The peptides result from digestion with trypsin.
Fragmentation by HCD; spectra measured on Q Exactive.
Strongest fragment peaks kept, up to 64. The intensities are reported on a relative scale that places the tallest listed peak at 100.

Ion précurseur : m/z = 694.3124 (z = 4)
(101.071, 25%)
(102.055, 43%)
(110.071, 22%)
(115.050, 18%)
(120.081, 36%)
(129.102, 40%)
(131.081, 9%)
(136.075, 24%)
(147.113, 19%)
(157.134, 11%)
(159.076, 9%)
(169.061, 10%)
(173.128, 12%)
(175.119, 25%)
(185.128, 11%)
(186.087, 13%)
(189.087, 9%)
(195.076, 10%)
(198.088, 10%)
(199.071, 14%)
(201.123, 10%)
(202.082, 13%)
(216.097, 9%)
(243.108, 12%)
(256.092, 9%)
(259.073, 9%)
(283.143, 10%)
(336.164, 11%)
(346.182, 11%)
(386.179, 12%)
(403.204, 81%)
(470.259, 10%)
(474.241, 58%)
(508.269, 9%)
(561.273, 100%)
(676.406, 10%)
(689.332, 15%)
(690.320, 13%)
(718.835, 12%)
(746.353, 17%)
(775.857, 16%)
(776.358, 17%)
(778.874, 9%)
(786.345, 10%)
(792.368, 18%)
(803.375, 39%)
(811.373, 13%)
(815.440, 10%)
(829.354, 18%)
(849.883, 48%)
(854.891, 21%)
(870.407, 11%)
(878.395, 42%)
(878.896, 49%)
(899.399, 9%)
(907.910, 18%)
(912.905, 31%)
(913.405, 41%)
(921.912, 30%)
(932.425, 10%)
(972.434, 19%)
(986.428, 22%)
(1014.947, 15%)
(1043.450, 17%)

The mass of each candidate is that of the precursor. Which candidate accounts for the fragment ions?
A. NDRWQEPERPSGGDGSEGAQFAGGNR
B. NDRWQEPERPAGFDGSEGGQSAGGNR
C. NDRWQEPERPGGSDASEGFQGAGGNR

B, peptide NDRWQEPERPAGFDGSEGGQSAGGNR. Matched b and y ions: 6 for A, 20 for B and 6 for C.

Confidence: near certain
Assigned peaks: 175.119 -> y1; 346.182 -> y3; 403.204 -> y4; 474.241 -> y5; 561.273 -> y6; 689.332 -> y7; 746.353 -> y8; 803.375 -> y9; 932.425 -> y10; 386.179 -> b3; 829.354 -> b6; 690.320 -> b11 2+; 718.835 -> b12 2+; 792.368 -> b13 2+; 849.883 -> b14 2+; 878.395 -> b15 2+; 921.912 -> b16 2+; 986.428 -> b17 2+; 1014.947 -> b18 2+; 1043.450 -> b19 2+; 336.164 -> y7-H2O 2+; 786.345 -> y9-NH3; 912.905 -> b16-H2O 2+; 913.405 -> b16-NH3 2+; 202.082 -> a2; 115.050 -> GG internal; 131.081 -> SA-CO internal; 159.076 -> SA internal; 186.087 -> GQ internal; 198.088 -> QS-H2O internal; 216.097 -> QS internal; 243.108 -> GGQ internal; 101.071 -> imm Q; 102.055 -> imm E; 120.081 -> imm F; 878.896 -> b15 2+ iso1